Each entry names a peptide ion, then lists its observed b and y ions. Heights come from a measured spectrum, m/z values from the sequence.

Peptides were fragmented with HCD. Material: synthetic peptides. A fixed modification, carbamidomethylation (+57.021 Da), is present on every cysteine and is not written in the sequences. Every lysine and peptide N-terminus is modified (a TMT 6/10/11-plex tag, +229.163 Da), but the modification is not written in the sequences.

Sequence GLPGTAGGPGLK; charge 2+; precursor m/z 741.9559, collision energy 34
287.192, 30.0 b_1+
376.276, 28.0 y_1+
400.276, 100.0 b_2+
489.360, 4.0 y_2+
497.328, 2.0 b_3+
542.322, 28.0 y_10++
546.381, 2.0 y_3+
554.350, 4.0 b_4+
598.864, 4.0 y_11++
643.434, 23.0 y_4+
655.398, 9.0 b_5+
700.456, 14.0 y_5+
726.435, 10.0 b_6+
757.477, 22.0 y_6+
783.456, 6.0 b_7+
828.514, 13.0 y_7+
840.478, 11.0 b_8+
929.562, 5.0 y_8+
986.583, 6.0 y_9+
994.552, 3.0 b_10+
1083.636, 64.0 y_10+
1107.636, 6.0 b_11+
1196.720, 3.0 y_11+

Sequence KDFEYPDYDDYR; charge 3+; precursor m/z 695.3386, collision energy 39
175.119, 16.0 y_1+
294.218, 2.0 b_1++
338.182, 100.0 y_2+
351.731, 46.0 b_2++
425.265, 8.0 b_3++
453.209, 12.0 y_3+
489.787, 39.0 b_4++
568.236, 1.0 y_4+
571.318, 15.0 b_5++
587.428, 2.0 b_1+
619.845, 2.0 b_6++
677.358, 18.0 b_7++
702.455, 5.0 b_2+
731.299, 14.0 y_5+
816.403, 4.0 b_9++
846.326, 3.0 y_6+
849.523, 1.0 b_3+
873.917, 7.0 b_10++
943.379, 8.0 y_7+
955.448, 1.0 b_11++
978.566, 6.0 b_4+
1106.443, 2.0 y_8+
1141.629, 2.0 b_5+
1382.554, 2.0 y_10+

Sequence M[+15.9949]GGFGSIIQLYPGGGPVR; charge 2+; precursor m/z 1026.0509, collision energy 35
175.119, 41.5 y_1+
371.240, 6.2 y_3+
377.206, 16.9 b_1+
428.262, 7.7 y_4+
434.227, 6.2 b_2+
485.283, 7.7 y_5+
491.249, 4.6 b_3+
542.305, 7.7 y_6+
638.317, 6.2 b_4+
639.357, 100.0 y_7+
695.338, 3.1 b_5+
782.370, 10.8 b_6+
802.421, 47.7 y_8+
895.455, 13.8 b_7+
915.505, 27.7 y_9+
1008.539, 15.4 b_8+
1043.563, 44.6 y_10+
1136.597, 10.8 b_9+
1156.647, 50.8 y_11+
1249.681, 9.2 b_10+
1269.731, 30.8 y_12+
1356.763, 20.0 y_13+
1412.745, 6.2 b_11+
1413.785, 43.1 y_14+
1560.853, 16.9 y_15+
1617.875, 16.9 y_16+
1674.896, 49.2 y_17+
1876.983, 3.1 b_17+

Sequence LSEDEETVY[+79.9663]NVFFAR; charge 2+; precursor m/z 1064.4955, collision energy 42
175.119, 81.0 y_1+
246.156, 21.0 y_2+
343.254, 100.0 b_1+
393.224, 26.0 y_3+
430.286, 40.0 b_2+
540.293, 31.0 y_4+
559.329, 23.0 b_3+
674.356, 82.0 b_4+
753.404, 12.0 y_6+
803.398, 38.0 b_5+
932.441, 48.0 b_6+
1033.489, 31.0 b_7+
1132.557, 19.0 b_8+